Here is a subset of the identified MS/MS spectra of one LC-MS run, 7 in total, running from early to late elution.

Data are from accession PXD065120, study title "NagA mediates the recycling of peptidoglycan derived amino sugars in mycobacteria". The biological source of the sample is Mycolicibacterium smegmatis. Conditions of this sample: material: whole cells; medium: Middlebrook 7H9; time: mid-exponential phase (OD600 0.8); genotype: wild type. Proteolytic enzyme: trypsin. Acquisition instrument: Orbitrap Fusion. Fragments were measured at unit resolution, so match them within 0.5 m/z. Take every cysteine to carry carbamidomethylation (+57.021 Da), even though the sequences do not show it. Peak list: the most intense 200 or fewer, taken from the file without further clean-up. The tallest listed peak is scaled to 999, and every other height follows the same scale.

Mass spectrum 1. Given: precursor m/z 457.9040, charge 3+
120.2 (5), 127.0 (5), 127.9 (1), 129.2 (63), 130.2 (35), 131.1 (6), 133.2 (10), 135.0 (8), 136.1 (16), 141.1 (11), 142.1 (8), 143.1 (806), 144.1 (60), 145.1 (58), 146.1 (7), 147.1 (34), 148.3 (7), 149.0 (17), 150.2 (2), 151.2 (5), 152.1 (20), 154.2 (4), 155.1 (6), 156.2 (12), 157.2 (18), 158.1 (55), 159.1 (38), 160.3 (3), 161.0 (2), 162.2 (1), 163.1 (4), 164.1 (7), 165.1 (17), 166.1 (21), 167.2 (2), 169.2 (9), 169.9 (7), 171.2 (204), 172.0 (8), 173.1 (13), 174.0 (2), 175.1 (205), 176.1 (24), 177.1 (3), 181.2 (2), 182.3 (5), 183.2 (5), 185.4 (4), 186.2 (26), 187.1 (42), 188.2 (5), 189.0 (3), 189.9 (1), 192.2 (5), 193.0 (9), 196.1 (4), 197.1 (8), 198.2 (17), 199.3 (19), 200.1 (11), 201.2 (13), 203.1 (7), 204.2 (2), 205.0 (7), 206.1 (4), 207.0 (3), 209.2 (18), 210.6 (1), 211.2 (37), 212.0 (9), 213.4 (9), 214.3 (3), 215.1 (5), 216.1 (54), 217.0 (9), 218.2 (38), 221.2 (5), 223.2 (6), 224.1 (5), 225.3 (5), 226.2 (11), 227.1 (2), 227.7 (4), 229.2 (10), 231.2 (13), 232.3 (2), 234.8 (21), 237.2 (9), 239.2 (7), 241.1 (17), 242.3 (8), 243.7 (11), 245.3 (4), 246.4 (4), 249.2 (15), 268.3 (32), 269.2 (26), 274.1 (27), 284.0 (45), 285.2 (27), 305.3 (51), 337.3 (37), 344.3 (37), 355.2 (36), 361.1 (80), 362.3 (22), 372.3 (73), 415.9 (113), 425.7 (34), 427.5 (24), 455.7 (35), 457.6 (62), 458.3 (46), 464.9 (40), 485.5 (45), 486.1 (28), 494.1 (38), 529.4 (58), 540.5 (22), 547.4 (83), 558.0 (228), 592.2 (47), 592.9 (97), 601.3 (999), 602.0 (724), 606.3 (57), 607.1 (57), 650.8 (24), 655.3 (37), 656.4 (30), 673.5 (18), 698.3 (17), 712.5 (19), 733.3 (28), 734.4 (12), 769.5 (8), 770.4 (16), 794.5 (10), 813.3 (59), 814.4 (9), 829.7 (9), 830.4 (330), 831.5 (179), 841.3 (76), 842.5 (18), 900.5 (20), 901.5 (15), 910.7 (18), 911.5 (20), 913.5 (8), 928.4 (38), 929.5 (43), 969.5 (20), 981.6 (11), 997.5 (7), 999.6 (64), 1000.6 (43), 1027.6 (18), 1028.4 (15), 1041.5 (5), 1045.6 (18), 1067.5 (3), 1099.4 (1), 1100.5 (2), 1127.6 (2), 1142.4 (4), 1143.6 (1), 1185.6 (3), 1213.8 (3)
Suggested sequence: AVSGARPGEGESVR (prob. 0.99)
Peak labels: 601.3 = y12++; 143.1 = a2; 830.4 = y8; 558.0 = y11++; 175.1 = y1; 171.2 = b2; 831.5 = y8 13C; 415.9 = y8++; 547.4 = y5; 361.1 = y3; 733.3 = y7; 650.8 = y13++; 362.3 = y3 13C; 734.4 = y7 13C

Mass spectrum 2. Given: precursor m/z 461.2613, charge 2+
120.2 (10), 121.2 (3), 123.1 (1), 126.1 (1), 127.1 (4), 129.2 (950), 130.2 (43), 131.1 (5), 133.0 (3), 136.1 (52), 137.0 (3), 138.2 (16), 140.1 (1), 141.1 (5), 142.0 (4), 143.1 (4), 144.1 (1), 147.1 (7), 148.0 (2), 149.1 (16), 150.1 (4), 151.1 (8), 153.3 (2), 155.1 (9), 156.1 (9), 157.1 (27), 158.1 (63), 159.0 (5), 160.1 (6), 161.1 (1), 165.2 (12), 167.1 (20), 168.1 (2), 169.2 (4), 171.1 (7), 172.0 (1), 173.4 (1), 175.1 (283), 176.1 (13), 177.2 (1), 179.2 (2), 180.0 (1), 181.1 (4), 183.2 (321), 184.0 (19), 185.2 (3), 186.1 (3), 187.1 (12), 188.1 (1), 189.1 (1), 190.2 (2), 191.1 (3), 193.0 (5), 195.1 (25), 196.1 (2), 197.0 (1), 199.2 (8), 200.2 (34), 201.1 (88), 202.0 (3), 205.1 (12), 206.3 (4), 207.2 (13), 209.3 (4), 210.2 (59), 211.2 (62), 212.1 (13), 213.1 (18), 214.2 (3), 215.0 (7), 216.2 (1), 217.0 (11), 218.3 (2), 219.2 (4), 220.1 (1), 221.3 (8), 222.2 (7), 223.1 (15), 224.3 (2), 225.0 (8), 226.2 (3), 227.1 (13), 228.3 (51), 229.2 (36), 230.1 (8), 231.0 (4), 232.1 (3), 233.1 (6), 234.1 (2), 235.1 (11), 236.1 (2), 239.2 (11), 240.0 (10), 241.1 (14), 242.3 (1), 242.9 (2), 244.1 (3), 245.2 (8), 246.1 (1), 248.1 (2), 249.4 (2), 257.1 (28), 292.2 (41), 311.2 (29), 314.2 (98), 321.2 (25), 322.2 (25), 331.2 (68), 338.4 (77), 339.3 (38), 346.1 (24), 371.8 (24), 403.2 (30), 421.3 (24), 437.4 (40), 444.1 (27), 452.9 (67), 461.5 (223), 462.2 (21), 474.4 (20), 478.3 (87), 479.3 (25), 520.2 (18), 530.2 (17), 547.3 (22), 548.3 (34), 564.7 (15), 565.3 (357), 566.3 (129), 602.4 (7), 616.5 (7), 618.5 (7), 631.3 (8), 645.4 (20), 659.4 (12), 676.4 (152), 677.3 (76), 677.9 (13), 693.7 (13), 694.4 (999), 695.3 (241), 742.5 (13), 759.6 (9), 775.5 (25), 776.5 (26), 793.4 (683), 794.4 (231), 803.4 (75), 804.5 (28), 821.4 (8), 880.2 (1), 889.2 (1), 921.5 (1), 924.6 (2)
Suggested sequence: KVESFGVR (prob. 0.99)
Peak labels: 694.4 = y6; 793.4 = y7; 565.3 = y5; 175.1 = y1; 695.3 = y6 13C; 794.4 = y7 13C; 676.4 = y6-H2O; 566.3 = y5 13C; 314.2 = y3-NH3; 478.3 = y4; 331.2 = y3; 158.1 = y1-NH3; 211.2 = b2-NH3; 210.2 = b2-H2O; 228.3 = b2; 200.2 = a2; 548.3 = y5-NH3; 257.1 = y2-NH3; 157.1 = y1-H2O; 444.1 = b4; 776.5 = y7-NH3; 775.5 = y7-H2O; 479.3 = y4 13C; 547.3 = y5-H2O

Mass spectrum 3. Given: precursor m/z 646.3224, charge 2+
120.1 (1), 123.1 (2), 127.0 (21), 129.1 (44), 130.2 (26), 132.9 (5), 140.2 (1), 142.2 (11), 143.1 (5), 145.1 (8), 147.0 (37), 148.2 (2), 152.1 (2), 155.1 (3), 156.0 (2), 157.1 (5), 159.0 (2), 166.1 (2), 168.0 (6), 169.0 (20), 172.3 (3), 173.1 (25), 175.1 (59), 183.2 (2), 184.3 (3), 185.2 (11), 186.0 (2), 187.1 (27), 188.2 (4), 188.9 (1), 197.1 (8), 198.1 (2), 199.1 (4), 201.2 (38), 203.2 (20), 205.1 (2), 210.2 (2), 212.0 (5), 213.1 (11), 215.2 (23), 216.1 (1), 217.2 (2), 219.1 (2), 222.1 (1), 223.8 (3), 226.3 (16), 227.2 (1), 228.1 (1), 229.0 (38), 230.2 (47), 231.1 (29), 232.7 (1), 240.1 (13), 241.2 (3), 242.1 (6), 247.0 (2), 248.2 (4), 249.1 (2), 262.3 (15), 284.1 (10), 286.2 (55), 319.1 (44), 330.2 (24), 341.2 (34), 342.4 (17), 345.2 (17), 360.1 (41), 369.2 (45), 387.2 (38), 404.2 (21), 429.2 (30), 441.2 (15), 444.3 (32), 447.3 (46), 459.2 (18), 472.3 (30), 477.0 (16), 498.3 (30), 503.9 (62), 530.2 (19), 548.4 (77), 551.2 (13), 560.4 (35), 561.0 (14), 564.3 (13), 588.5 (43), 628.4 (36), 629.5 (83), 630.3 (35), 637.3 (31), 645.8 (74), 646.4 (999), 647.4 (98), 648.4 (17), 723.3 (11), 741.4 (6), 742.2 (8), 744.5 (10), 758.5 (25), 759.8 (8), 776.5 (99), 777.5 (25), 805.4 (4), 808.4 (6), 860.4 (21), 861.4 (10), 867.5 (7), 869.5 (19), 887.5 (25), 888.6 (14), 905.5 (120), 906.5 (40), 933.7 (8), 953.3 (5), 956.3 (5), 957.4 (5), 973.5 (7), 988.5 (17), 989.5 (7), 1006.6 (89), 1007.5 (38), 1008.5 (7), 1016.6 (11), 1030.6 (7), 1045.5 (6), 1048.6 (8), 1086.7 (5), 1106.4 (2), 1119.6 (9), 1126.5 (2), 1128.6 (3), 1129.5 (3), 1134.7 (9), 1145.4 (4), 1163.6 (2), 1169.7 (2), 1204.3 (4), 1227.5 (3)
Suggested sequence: GDLTEEVTKGDK (prob. 0.99)
Peak labels: 905.5 = y8; 776.5 = y7; 1006.6 = y9; 548.4 = y5; 503.9 = y9++; 286.2 = b3; 447.3 = y4; 369.2 = b4-H2O; 129.1 = y1-H2O; 319.1 = y3; 906.5 = y8 13C; 387.2 = b4; 1007.5 = y9 13C; 147.0 = y1; 560.4 = y10++; 637.3 = parent-H2O++; 498.3 = b5-H2O; 887.5 = y8-H2O; 777.5 = y7 13C; 173.1 = b2; 988.5 = y9-H2O; 262.3 = y2; 888.6 = y8-H2O 13C; 744.5 = b7; 1119.6 = y10; 145.1 = a2; 973.5 = b9; 1030.6 = b10; 155.1 = b2-H2O; 1128.6 = b11-NH3

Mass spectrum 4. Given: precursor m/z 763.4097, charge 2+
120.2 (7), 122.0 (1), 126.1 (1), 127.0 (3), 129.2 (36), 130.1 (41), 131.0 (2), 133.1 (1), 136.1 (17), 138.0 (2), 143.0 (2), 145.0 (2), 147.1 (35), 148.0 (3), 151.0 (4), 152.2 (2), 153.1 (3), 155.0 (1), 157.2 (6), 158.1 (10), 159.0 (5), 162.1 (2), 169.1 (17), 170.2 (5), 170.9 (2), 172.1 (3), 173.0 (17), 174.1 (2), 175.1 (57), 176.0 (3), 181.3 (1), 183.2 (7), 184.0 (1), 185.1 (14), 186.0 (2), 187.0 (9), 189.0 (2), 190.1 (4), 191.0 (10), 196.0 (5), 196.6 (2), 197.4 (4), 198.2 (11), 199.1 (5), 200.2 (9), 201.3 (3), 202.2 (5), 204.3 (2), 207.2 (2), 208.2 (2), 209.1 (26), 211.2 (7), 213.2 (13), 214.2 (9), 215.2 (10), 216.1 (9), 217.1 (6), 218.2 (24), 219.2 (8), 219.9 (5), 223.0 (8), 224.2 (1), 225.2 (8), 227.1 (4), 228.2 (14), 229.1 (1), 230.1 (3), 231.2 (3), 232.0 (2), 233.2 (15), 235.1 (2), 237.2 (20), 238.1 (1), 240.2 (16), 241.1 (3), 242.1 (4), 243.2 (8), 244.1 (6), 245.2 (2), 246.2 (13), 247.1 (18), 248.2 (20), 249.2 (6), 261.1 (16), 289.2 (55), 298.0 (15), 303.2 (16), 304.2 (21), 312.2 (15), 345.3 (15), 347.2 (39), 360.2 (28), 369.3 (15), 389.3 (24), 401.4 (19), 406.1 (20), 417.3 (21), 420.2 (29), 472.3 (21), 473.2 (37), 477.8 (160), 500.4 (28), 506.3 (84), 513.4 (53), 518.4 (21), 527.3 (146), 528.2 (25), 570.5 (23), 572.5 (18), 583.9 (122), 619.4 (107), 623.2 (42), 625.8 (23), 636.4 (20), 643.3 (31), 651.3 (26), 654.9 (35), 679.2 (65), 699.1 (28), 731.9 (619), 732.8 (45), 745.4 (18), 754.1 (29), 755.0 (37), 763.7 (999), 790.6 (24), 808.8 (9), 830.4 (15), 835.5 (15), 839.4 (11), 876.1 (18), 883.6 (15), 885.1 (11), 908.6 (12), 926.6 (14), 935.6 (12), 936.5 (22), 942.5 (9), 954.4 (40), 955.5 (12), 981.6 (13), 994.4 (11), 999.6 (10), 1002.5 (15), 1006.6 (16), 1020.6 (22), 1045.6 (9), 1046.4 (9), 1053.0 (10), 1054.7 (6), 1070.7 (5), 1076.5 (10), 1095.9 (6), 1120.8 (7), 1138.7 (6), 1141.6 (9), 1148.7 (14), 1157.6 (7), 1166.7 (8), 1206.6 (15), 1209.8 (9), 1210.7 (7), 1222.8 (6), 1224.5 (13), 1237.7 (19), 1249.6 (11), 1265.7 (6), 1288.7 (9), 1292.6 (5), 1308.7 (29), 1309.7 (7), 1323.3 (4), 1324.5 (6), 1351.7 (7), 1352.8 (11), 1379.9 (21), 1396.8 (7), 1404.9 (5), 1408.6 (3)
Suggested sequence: RFSDHPVDVLAAAK (prob. 0.99)
Peak labels: 477.8 = b8++; 527.3 = b9++; 583.9 = b10++; 619.4 = b11++; 506.3 = b4; 289.2 = y3; 130.1 = y1-NH3; 954.4 = b8; 473.2 = y5; 147.1 = y1; 643.3 = b5; 1308.7 = b12; 360.2 = y4; 218.2 = y2; 1020.6 = y10; 936.5 = b8-H2O; 304.2 = b2; 1237.7 = b11; 572.5 = y6; 883.6 = y9; 1002.5 = y10-H2O; 1148.7 = b10-H2O; 955.5 = b8 13C; 1309.7 = b12 13C

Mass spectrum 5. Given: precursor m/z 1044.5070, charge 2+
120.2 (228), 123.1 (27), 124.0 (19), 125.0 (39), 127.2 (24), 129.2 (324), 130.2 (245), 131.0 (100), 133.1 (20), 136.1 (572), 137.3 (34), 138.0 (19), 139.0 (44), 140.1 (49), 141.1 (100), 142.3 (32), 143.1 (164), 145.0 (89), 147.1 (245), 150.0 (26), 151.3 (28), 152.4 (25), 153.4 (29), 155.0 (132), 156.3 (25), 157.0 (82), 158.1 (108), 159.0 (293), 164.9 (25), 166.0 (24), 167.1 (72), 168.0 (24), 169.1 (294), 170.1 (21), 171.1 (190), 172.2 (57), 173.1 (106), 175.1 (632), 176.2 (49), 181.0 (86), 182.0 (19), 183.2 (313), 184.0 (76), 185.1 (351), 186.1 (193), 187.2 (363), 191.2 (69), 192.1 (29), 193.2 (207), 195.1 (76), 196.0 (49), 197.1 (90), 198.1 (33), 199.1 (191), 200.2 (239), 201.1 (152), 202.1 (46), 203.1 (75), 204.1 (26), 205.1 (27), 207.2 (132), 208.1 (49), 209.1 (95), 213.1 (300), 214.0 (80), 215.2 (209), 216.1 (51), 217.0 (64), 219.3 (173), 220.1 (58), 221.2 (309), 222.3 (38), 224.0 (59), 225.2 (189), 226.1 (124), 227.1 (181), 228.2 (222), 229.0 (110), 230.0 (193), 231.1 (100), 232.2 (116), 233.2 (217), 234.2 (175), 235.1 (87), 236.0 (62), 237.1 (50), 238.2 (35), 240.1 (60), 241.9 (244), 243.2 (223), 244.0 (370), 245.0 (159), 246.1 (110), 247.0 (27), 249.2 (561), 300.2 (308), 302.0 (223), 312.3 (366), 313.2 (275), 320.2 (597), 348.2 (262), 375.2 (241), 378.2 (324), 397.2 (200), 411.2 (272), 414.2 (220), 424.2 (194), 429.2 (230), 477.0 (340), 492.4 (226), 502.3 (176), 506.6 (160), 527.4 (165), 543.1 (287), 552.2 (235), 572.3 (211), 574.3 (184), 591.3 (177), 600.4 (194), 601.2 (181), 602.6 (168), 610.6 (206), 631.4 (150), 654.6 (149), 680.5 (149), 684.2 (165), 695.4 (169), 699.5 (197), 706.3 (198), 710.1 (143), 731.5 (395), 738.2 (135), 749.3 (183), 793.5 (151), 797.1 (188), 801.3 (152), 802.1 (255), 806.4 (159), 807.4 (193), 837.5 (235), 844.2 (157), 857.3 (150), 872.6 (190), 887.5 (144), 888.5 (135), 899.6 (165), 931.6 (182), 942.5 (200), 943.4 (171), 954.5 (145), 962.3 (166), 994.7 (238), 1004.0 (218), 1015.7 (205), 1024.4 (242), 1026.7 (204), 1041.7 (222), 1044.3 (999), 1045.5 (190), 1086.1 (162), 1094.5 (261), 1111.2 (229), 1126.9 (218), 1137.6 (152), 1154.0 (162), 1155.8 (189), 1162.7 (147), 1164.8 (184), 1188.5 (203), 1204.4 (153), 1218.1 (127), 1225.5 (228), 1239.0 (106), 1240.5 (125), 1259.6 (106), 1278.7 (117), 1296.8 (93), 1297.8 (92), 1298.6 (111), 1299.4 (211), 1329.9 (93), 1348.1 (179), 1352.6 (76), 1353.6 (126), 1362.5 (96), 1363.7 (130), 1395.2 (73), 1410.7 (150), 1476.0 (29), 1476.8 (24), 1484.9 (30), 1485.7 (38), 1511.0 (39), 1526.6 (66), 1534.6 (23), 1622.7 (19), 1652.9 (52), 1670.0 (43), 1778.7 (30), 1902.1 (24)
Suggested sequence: TFAVSGDGGAMYSIAELATAR (prob. 0.99)
Peak labels: 175.1 = y1; 320.2 = b3; 136.1 = Imm-Y; 249.2 = b2; 731.5 = y7; 221.2 = a2; 1094.5 = y10; 120.2 = Imm-F; 1225.5 = y11; 228.2 = y2-H2O; 931.6 = y9; 1410.7 = y14 or b15-H2O; 1353.6 = y13; 1278.7 = y12-H2O; 158.1 = y1-NH3; 1296.8 = y12; 1297.8 = y12 13C; 157.0 = y1-H2O

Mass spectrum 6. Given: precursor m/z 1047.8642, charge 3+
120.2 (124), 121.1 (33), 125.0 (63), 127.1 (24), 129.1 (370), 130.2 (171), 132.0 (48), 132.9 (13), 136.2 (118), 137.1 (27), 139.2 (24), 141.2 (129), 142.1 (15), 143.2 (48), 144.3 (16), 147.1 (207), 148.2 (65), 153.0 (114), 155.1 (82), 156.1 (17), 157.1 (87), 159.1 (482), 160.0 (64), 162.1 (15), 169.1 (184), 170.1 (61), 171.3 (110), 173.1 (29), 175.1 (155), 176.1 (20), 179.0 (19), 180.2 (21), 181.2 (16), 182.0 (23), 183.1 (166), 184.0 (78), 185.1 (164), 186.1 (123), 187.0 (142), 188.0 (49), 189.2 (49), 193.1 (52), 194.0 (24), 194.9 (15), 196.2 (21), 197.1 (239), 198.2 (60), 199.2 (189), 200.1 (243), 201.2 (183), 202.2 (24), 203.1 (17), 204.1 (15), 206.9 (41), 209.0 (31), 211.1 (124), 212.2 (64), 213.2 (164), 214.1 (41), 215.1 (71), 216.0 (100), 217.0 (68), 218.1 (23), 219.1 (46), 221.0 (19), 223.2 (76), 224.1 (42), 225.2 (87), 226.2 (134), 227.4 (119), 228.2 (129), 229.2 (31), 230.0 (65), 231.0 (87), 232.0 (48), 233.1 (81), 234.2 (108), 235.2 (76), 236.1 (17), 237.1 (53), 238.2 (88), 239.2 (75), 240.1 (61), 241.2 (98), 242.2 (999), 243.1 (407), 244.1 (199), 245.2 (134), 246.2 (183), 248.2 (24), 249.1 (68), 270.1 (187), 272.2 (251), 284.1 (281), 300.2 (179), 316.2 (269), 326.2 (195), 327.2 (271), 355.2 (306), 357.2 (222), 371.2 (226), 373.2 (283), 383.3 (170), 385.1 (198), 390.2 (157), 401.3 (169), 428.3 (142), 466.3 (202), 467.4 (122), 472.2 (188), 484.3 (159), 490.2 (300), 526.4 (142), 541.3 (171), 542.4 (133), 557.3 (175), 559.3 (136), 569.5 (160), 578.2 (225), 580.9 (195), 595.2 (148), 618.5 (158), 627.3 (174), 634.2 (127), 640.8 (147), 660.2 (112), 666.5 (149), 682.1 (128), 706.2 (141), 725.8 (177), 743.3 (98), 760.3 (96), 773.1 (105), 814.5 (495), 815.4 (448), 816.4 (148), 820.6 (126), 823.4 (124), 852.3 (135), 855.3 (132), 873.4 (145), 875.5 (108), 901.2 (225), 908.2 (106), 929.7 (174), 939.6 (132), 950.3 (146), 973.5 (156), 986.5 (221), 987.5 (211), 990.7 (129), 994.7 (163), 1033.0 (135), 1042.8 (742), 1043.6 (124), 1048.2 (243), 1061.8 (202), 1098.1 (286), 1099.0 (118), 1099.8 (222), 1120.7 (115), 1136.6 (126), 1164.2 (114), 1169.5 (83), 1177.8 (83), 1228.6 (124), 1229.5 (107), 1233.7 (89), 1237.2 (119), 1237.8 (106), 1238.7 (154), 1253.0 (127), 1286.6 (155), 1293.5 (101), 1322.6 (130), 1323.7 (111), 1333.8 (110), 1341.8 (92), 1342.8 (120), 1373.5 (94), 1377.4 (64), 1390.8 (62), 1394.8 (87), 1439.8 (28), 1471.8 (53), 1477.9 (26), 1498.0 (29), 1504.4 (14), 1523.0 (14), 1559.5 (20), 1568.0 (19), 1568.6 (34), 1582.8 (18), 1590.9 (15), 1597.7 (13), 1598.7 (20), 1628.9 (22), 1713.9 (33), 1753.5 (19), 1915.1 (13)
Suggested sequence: GALIWEFNQPWSIEEIEIGDPVKDEVK (prob. 0.99)
Peak labels: 242.2 = b3; 814.5 = y7; 159.1 = Imm-W; 129.1 = b2 or y1-H2O; 355.2 = b4; 490.2 = y4; 327.2 = a4; 986.5 = y9; 147.1 = y1; 472.2 = y4-H2O; 246.2 = y2; 541.3 = b5; 618.5 = y5; 228.2 = y2-H2O; 120.2 = Imm-F; 1228.6 = y11; 1229.5 = y11 13C; 1341.8 = y12; 1439.8 = b25-H2O++

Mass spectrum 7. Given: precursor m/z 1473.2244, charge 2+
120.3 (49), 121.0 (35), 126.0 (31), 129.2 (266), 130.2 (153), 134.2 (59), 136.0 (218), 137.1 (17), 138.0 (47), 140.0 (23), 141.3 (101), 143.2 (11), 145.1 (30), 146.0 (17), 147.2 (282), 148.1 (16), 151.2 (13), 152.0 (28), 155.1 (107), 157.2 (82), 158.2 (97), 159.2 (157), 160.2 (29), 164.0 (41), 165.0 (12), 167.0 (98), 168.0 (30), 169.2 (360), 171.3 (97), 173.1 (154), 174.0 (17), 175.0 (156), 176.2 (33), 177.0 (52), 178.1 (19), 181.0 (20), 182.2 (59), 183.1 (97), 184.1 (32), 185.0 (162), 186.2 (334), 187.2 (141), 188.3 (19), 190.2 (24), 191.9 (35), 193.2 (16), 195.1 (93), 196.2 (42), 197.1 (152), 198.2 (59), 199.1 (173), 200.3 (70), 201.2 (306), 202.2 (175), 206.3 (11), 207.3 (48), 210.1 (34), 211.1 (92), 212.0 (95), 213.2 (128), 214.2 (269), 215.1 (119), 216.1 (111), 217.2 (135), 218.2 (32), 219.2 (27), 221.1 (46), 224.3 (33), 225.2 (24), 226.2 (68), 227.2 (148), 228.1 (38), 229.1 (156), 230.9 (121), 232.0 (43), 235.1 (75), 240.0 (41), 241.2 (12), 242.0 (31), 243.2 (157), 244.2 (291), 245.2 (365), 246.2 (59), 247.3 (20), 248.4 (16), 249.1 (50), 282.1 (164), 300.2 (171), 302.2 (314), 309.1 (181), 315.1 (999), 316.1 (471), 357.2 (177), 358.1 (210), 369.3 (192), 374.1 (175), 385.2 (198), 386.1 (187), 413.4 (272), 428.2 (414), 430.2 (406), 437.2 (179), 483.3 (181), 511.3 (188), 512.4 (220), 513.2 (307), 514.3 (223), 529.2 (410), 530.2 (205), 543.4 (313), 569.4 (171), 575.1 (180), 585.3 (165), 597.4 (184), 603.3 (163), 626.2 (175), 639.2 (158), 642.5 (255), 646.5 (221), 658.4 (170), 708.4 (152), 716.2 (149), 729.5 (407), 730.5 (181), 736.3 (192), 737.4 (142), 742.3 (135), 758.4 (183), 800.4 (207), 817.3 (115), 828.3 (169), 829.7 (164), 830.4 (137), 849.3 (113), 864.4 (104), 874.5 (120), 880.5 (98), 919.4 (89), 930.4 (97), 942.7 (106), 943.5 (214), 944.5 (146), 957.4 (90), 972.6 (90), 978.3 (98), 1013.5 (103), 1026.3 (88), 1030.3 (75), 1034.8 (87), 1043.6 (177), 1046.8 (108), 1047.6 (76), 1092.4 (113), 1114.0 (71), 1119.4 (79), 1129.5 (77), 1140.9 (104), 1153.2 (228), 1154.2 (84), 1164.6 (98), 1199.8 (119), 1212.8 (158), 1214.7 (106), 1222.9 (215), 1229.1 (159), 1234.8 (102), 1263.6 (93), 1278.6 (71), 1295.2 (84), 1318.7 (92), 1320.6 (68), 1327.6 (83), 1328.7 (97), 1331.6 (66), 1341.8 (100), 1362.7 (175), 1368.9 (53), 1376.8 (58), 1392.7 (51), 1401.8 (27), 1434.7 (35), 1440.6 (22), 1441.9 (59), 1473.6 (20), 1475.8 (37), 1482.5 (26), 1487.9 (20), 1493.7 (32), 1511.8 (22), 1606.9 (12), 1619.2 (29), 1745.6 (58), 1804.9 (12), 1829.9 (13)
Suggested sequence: VNAEDIPFGFGDDQIDAVVDVTAELPAK (prob. 0.90)
Peak labels: 315.1 = y3; 428.2 = y4; 529.2 = b5; 729.5 = y7; 186.2 = a2; 201.2 = y2-NH3; 147.2 = y1; 214.2 = b2; 129.2 = y1-H2O; 642.5 = b6; 943.5 = b9 or y9; 511.3 = b5-H2O; 730.5 = y7 13C; 1212.8 = y12; 197.1 = b2-NH3; 1327.6 = y13; 1119.4 = a11; 1129.5 = b11-H2O; 120.3 = Imm-F; 1804.9 = b17